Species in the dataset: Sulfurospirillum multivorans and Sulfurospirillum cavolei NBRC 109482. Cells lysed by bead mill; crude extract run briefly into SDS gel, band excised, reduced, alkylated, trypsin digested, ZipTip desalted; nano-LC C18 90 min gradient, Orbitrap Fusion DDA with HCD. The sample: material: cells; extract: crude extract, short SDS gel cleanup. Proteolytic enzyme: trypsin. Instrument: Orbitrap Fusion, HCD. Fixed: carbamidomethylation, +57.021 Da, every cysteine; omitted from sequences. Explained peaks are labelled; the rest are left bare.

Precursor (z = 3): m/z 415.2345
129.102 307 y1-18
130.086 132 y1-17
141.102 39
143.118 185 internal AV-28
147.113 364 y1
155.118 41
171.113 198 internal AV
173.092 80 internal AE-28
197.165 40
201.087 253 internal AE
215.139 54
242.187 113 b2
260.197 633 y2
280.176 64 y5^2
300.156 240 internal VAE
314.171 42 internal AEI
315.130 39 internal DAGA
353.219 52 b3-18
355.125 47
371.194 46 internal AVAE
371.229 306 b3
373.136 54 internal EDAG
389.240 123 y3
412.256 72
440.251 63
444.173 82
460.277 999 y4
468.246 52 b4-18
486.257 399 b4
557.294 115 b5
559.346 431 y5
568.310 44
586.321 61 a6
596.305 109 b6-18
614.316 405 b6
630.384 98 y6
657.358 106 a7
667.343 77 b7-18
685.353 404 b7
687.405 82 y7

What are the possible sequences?
KLEDAGAVAEIK, secure

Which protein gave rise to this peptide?
Large ribosomal subunit protein bL12 (rplL, A0AA86DYU0, Sulfurospirillum multivorans), residues 113 to 124.